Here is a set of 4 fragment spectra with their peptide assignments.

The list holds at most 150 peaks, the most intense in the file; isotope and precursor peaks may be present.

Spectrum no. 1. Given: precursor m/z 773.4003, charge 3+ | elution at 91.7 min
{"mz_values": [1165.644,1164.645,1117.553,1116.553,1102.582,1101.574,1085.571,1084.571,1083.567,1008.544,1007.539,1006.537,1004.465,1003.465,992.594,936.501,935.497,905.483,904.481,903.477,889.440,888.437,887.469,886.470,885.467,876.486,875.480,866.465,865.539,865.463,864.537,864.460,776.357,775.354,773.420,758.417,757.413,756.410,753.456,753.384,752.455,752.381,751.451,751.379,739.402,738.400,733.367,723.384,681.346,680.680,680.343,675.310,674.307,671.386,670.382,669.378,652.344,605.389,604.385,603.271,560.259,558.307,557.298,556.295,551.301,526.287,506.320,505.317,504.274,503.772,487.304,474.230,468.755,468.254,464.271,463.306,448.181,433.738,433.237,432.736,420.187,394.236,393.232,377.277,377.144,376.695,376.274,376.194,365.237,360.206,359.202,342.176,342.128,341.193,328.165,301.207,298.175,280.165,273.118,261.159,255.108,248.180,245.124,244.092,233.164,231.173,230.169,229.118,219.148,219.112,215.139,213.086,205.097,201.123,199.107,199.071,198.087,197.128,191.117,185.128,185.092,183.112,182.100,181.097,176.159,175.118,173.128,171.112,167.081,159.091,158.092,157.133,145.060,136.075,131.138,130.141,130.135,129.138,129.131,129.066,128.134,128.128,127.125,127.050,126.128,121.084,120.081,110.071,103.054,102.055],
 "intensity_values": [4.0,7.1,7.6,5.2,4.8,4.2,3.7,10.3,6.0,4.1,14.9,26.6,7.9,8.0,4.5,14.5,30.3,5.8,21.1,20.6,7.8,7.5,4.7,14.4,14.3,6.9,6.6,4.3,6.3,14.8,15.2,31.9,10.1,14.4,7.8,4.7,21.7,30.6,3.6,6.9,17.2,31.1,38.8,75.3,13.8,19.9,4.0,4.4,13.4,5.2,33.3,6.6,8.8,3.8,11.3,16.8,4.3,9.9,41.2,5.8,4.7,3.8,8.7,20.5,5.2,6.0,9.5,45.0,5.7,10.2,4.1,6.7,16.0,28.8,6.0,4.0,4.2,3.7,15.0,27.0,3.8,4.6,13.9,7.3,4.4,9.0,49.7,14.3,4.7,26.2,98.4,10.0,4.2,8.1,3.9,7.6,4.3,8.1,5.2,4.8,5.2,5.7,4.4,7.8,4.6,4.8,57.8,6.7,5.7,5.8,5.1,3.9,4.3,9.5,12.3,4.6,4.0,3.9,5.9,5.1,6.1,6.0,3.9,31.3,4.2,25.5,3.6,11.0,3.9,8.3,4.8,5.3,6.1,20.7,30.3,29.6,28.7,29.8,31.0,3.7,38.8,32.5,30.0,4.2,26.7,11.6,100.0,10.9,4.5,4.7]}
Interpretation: [TMT6plex]-YYISFPTVLDITAEDPSR as its M+2 isotope 99%
Interpreted peaks:
120.081	imm(F)
359.202	y3
230.169	tag ion
128.134	tag reporter
128.128	tag reporter
129.131	tag reporter
756.410	b4
131.138	tag reporter
127.125	tag reporter
129.138	tag reporter
130.141	tag reporter
130.135	tag reporter
126.128	tag reporter
360.206	y3 M+1
175.118	y1
757.413	b4 M+1
904.481	b5 M+1
136.075	imm(Y)
903.477	b5
556.295	b2
738.400	b4-H2O
669.378	b3
775.354	y7
886.470	b5-H2O M+1
885.467	b5-H2O
393.232	b1
739.402	b4-H2O M+1
121.084	imm(F) M+1
670.382	b3 M+1
1084.571	b7-H2O M+1
776.357	y7 M+1
342.176	y3-NH3
674.307	y6
557.298	b2 M+1
341.193	y3-H2O
280.165	int(PTV-H2O)
1003.465	y9
1004.465	y9 M+1
889.440	y8 M+1
1117.553	y10 M+1
888.437	y8
876.486	a5 M+1
474.230	y4
875.480	a5
675.310	y6 M+1
526.287	int(PTVLD)
1083.567	b7-H2O
905.483	b5 M+2
603.271	y5
1116.553	y10
231.173	tag ion M+1
1102.582	b7 M+1
158.092	y1-NH3
102.055	imm(E)
365.237	a1
887.469	b5-H2O M+2
758.417	b4 M+2
394.236	b1 M+1
245.124	y2-NH3
298.175	int(PTV)
1101.574	b7
342.128	int(EDP)
671.386	b3 M+2
1085.571	b7-H2O M+2

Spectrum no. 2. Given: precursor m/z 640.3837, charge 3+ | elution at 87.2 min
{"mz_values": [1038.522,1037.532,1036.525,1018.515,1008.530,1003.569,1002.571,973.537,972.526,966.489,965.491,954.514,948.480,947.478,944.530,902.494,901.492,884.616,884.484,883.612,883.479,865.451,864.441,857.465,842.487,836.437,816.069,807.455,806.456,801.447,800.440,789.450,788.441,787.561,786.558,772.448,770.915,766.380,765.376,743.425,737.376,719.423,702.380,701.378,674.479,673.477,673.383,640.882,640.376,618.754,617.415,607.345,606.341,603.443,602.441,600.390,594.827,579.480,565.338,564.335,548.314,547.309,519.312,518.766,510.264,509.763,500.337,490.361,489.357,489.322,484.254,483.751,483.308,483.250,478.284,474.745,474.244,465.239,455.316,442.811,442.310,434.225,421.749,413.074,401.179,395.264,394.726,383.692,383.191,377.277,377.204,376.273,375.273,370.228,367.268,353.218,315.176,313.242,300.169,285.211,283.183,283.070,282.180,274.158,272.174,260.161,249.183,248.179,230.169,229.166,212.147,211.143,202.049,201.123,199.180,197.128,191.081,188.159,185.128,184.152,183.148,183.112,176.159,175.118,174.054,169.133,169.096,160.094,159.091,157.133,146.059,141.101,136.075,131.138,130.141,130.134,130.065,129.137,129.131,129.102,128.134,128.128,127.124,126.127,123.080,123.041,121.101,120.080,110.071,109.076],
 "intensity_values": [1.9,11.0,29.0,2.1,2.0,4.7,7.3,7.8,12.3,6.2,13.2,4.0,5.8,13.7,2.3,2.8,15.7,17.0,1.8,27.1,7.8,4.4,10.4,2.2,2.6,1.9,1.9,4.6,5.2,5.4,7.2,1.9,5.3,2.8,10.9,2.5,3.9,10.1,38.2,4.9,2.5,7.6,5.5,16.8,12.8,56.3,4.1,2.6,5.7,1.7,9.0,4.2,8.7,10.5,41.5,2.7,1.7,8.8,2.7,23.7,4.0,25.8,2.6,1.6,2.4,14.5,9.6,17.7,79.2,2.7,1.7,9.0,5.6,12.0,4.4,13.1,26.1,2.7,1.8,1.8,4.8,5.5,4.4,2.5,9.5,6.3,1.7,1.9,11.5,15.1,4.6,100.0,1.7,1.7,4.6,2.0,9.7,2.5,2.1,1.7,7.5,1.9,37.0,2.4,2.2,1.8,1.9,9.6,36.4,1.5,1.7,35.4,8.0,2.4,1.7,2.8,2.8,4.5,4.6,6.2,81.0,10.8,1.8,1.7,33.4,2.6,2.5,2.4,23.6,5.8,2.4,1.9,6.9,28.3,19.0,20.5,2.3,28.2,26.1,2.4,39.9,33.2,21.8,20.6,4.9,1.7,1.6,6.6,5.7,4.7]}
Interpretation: [TMT6plex]-M[Oxidation]GLW[Dioxidation]VTAPIALLK[TMT6plex] 90%
Interpreted peaks:
376.273	y1
183.148	int(PI-CO)
489.357	y2
673.477	y4
602.441	y3
128.134	tag reporter
765.376	b4
282.180	int(API)
230.169	tag ion
211.143	int(PI)
128.128	tag reporter
1036.525	b7
131.138	tag reporter
129.137	tag reporter
883.612	y6
129.131	tag reporter
547.309	b3
159.091	imm(W)
127.124	tag reporter
126.127	tag reporter
130.134	tag reporter
130.141	tag reporter
490.361	y2 M+1
884.616	y6 M+1
701.378	b4-CH4SO
901.492	b6-CH4SO
377.277	y1 M+1
947.478	b6-H2O
965.491	b6
674.479	y4 M+1
972.526	b7-CH4SO
1037.532	b7 M+1
786.558	y5
183.112	int(VT-H2O)
603.443	y3 M+1
864.441	b5
766.380	b4 M+1
973.537	b7-CH4SO M+1
283.183	int(API) M+1
800.440	b5-CH4SO
395.264	int(PIAL)
966.489	b6 M+1
184.152	int(PI-CO) M+1
948.480	b6-H2O M+1
157.133	int(IA-CO)
483.308	b3-CH4SO
434.225	b2
702.380	b4-CH4SO M+1
801.447	b5-CH4SO M+1
442.310	y6++
185.128	int(IA)
377.204	b1
865.451	b5 M+1
548.314	b3 M+1
787.561	y5 M+1
902.494	b6-CH4SO M+1
519.312	a3
169.096	int(AP)
737.376	a4
201.123	int(VT)
160.094	imm(W) M+1
1018.515	b7-H2O
1008.530	a7
353.218	int(APIA)
141.101	int(AP-CO)
442.811	y6++ M+1
370.228	b2-CH4SO
212.147	int(PI) M+1

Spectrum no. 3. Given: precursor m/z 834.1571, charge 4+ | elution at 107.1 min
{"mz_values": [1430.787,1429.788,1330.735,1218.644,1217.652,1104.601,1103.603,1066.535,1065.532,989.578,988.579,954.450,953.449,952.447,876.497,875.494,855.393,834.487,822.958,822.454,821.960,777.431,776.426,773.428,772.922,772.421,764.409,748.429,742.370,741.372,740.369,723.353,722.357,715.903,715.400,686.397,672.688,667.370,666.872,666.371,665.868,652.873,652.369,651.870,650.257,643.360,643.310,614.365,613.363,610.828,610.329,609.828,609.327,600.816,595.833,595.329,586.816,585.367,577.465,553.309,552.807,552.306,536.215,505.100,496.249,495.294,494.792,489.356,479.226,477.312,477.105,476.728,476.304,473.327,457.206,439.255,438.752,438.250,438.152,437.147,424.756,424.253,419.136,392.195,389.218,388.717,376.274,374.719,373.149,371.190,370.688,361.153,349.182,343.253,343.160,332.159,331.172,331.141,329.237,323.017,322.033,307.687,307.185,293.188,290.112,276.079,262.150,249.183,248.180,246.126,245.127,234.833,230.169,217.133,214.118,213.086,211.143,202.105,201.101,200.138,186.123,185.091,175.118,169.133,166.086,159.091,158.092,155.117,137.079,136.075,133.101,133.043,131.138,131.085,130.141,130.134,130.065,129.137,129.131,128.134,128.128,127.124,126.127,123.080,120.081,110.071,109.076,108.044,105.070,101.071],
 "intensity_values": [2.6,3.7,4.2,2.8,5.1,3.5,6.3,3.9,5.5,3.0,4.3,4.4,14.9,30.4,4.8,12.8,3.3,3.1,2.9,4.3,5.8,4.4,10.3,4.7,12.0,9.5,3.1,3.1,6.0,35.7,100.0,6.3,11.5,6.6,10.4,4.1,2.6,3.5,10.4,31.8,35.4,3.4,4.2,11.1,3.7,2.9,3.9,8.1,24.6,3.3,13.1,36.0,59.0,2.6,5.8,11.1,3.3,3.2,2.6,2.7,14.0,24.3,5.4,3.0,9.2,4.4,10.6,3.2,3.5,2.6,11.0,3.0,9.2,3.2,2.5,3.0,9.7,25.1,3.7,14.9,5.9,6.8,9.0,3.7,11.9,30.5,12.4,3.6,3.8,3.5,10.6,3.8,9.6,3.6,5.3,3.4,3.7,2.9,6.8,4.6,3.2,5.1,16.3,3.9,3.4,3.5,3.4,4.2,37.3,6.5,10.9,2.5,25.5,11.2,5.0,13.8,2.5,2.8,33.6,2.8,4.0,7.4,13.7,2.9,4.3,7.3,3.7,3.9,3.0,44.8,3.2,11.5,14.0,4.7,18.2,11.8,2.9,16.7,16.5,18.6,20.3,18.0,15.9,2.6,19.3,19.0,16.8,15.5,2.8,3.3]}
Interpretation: [TMT6plex]-VFHYVLDNLVNVMN[Deamidated]GYC[Carbamidomethyl]LPDPFFSSR 85%
Interpreted peaks:
740.369	y6
609.327	b8++
136.075	imm(Y)
609.828	b8++ M+1
741.372	y6 M+1
665.868	b9++
666.371	b9++ M+1
388.717	b4++
952.447	y8
230.169	tag ion
438.250	b5++
613.363	b3
552.306	b7++
128.128	tag reporter
120.081	imm(F)
110.071	imm(H)
128.134	tag reporter
130.141	tag reporter
127.124	tag reporter
129.137	tag reporter
129.131	tag reporter
307.185	b3++
126.127	tag reporter
953.449	y8 M+1
552.807	b7++ M+1
131.138	tag reporter
213.086	int(PD)
175.118	y1
610.329	b8++ M+2
875.494	b5
772.922	b11++ M+1
389.218	b4++ M+1
130.134	tag reporter
133.043	imm(C(cam))
722.357	y6-H2O
217.133	int(PF-CO)
245.127	int(PF)
370.688	y6++
494.792	b6++
666.872	b9++ M+2
715.400	b10++
776.426	b4
438.752	b5++ M+1
349.182	y3
772.421	b11++
476.304	b2
496.249	y4
614.365	b3 M+1
185.091	int(PD-CO)
329.237	b1
715.903	b10++ M+1
1103.603	b7
742.370	y6 M+2
821.960	b12++
1065.532	y9
343.160	int(LDN)
1217.652	b8
307.687	b3++ M+1
214.118	int(VN)
876.497	b5 M+1
773.428	b11++ M+2
777.431	b4 M+1
954.450	y8 M+2
495.294	b6++ M+1
822.454	b12++ M+1
988.579	b6
1330.735	b9
186.123	int(VN-CO)
1066.535	y9 M+1
392.195	int(PFF)
331.172	y3-H2O
158.092	y1-NH3
1429.788	b10
1104.601	b7 M+1
667.370	b9++ M+3
371.190	y6++ M+1
479.226	y4-NH3
262.150	y2
332.159	y3-NH3
610.828	b8++ M+3
855.393	y7
585.367	a3
748.429	a4
989.578	b6 M+1
439.255	b5++ M+2
137.079	imm(Y) M+1
476.728	y8++
822.958	b12++ M+2
553.309	b7++ M+2
600.816	b8-NH3++
1430.787	b10 M+1
477.312	b2 M+1
211.143	int(LP)
457.206	int(PDPF)

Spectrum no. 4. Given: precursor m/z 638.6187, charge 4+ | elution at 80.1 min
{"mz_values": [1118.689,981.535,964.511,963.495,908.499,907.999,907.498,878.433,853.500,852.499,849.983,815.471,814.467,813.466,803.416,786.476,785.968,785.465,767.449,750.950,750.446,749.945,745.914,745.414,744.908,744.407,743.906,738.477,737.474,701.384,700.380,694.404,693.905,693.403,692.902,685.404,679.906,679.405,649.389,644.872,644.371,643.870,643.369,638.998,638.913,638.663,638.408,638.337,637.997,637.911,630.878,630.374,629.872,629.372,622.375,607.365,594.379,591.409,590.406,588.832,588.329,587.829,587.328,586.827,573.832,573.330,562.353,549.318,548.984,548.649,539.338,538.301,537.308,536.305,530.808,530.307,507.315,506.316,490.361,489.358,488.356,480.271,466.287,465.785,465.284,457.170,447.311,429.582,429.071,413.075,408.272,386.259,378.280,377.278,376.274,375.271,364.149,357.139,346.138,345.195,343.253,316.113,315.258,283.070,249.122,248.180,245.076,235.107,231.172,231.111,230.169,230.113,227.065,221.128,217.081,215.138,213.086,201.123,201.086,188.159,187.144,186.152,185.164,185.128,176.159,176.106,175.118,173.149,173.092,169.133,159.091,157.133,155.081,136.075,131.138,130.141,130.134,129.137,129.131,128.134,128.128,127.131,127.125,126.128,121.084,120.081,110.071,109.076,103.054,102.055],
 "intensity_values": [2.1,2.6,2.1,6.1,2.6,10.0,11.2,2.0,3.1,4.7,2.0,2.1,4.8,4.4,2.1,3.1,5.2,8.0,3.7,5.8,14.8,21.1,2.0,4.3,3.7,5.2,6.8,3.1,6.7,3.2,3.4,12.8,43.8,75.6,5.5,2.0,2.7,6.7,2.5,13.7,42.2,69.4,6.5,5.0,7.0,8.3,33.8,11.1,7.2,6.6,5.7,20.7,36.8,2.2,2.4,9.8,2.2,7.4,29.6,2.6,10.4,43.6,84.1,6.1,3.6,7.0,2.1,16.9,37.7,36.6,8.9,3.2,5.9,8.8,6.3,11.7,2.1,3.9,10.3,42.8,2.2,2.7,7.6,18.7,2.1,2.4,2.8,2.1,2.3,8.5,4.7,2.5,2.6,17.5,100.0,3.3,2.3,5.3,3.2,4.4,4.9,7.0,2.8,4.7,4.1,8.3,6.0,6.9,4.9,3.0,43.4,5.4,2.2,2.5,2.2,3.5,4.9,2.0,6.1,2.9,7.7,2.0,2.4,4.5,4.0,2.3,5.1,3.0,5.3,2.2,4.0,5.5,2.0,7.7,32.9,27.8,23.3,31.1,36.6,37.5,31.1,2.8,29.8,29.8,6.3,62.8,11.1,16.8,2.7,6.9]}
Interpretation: [TMT6plex]-DIK[TMT6plex]DENIVIAEDFTIK[TMT6plex] as its M+1 isotope 99%
Interpreted peaks:
376.274	y1
587.328	b6++
693.403	b8++
643.870	b7++
120.081	imm(F)
693.905	b8++ M+1
587.829	b6++ M+1
230.169	tag ion
489.358	y2
644.371	b7++ M+1
128.134	tag reporter
129.131	tag reporter
131.138	tag reporter
129.137	tag reporter
128.128	tag reporter
126.128	tag reporter
127.125	tag reporter
590.406	y3
130.141	tag reporter
130.134	tag reporter
749.945	b9++
465.785	b4++
377.278	y1 M+1
750.446	b9++ M+1
644.872	b7++ M+2
694.404	b8++ M+2
530.307	b5++
907.498	b12++
588.329	b6++ M+2
490.361	y2 M+1
907.999	b12++ M+1
785.465	b10++
187.144	int(TI-CO)
466.287	b4++ M+1
591.409	y3 M+1
316.113	int(AED)
102.055	imm(E)
737.474	y4
530.808	b5++ M+1
121.084	imm(F) M+1
201.086	int(AE)
245.076	int(DE)
750.950	b9++ M+2
157.133	int(IA-CO)
173.092	int(AE-CO)
785.968	b10++ M+1
231.172	tag ion M+1
408.272	b3++
852.499	y5
185.128	int(IA)
345.195	b1
249.122	int(FT)
215.138	int(TI)
346.138	int(DFT-H2O)
786.476	b10++ M+2
738.477	y4 M+1
853.500	y5 M+1
231.111	int(FT-H2O)
127.131	tag reporter
981.535	y6
588.832	b6++ M+3
378.280	y1 M+2
908.499	b12++ M+2
221.128	int(FT-CO)
364.149	int(DFT)
227.065	int(DE-H2O)
217.081	int(DE-CO)
964.511	y6-NH3
849.983	b11++

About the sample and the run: The sample analysed here came from Mus musculus. Recorded for this sample: material: CD4+ T cell blasts; extract: streptavidin affinity purification; mixed: p110δ-AviTag vs control pull-down, unstimulated vs TCR-stimulated. Proteins were subjected to digestion with trypsin. Acquisition details: instrument Q Exactive Plus, fragmentation HCD.